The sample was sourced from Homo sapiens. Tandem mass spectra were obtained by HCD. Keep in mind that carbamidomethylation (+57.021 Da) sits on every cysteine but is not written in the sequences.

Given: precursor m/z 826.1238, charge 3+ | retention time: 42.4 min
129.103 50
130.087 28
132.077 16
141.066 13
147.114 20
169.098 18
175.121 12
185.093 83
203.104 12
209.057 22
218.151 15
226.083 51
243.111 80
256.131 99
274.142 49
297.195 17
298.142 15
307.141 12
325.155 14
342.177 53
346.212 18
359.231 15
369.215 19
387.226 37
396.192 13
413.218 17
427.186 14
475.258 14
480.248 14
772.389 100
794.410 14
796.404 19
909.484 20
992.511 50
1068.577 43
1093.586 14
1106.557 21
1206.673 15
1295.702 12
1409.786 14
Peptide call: TTALILEDRPANLPAKPAEEAQK
Assignment confidence: probable, 90%
Modified residues: none; Chemical formula: C108H182N30O36; Monoisotopic mass: 2475.3333 Da; Precursor mass error: +6.6 ppm; Share of listed intensity explained: 58%; Cleavages seen: 9 of 22; Protein match: TBC1 domain family member 14 (TBC1D14, Q9P2M4); Position in protein: 311-333; Taxon: Homo sapiens
Assignments:
129.10 → y_1-18
130.09 → y_1-17
147.11 → y_1
169.10 → internal-PA
185.09 → b_2-18
203.10 → b_2
256.13 → b_3-18
274.14 → b_3
297.20 → internal-PAK
298.14 → internal-PAE
346.21 → y_3
359.23 → a_4
369.22 → b_4-18
387.23 → b_4
427.19 → internal-PAEE
475.26 → y_4
772.39 → y_7
1068.58 → y_10
1093.59 → b_10-17
1295.70 → b_12